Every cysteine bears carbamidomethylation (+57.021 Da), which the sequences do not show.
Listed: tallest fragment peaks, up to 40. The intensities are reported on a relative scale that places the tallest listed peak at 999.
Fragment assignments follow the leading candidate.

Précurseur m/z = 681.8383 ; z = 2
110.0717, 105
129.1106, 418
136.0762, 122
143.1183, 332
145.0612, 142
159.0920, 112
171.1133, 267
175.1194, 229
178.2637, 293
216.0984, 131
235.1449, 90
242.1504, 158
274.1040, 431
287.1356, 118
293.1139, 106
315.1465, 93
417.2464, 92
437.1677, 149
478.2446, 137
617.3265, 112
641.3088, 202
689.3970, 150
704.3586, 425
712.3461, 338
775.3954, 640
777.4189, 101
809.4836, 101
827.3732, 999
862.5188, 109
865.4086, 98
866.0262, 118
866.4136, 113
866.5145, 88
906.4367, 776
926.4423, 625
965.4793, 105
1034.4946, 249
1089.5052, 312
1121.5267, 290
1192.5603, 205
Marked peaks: 175.12 y1 +R | 417.25 y3 +IE | 617.33 y5 +AE | 704.36 y6 +S | 775.40 y7 +A | 906.44 y8 +M | 1034.49 y9 +Q | 1121.53 y10 +S | 1192.56 y11 +A | 171.11 b2 +GI | 242.15 b3 +A | 287.14 y2-NH3 | 641.31 b7-H2O | 143.12 a2 | 216.10 int(SQ)
Match: GIASQMASAEIER
Reliability: very high, 99%
Runners-up: nothing close
Formula: C55H95N17O21S
Calculated monoisotopic mass: 1361.6609 Da
Error: +0.8 ppm
Intensity explained: 44%
Backbone bonds with an ion: 9 of 12
From protein: DNA topoisomerase 1 (topA, Q2K9P9)
Further peaks fit a co-eluting peptide: SGEYVDAYTMAR (2+), giving 145.06 b2 | 274.10 b3 | 437.17 b4 | 478.24 y4 | 712.35 y6 | 827.37 y7 | 926.44 y8 | 1089.51 y9

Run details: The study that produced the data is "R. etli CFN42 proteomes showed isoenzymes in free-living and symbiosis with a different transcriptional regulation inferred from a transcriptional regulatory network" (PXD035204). This sample is of Rhizobium etli CFN 42 origin. Sample conditions: strain: CFN42; material: free-living cells; setting: free-living culture; time: 6 h growth; medium: minimal medium with ammonium chloride and succinate. The digesting enzyme was trypsin. Acquired on LTQ with HCD.